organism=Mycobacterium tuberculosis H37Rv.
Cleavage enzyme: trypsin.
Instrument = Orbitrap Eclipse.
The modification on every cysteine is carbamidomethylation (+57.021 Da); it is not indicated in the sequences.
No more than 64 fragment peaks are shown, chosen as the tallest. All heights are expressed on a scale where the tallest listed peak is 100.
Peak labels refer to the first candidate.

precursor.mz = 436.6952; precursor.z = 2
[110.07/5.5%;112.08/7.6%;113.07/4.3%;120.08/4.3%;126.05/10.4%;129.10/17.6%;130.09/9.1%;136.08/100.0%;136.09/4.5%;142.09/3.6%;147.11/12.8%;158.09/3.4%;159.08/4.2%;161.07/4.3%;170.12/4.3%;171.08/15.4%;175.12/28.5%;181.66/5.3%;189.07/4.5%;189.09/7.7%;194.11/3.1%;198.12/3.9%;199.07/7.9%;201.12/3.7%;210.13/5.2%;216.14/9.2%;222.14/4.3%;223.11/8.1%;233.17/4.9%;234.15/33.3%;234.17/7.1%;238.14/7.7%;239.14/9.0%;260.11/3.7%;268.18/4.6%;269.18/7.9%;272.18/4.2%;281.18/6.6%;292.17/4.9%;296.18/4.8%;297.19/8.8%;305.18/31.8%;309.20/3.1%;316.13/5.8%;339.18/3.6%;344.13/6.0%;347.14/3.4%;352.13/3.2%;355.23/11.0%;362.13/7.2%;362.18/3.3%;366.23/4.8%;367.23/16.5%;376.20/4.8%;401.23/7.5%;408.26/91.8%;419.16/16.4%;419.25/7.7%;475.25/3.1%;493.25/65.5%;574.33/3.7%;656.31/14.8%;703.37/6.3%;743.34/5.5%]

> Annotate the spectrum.
y1 +K	147.11
y2 +S	234.15
y3 +A	305.18
y5 +GM	493.25
y6 +Y	656.31
y7 +S	743.34
y1-H2O	129.10
y1-NH3	130.09
y2-H2O	216.14
b2-H2O	199.07
b3-H2O	362.13
b4-H2O	419.16
a2	189.09
internal AS	159.08
internal GM-CO	161.07
internal GM	189.07
internal GMA	260.11
internal GMAS	347.14
internal YGM	352.13
Y immonium	136.08

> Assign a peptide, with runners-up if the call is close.
ESYGMASK (prob. 99%)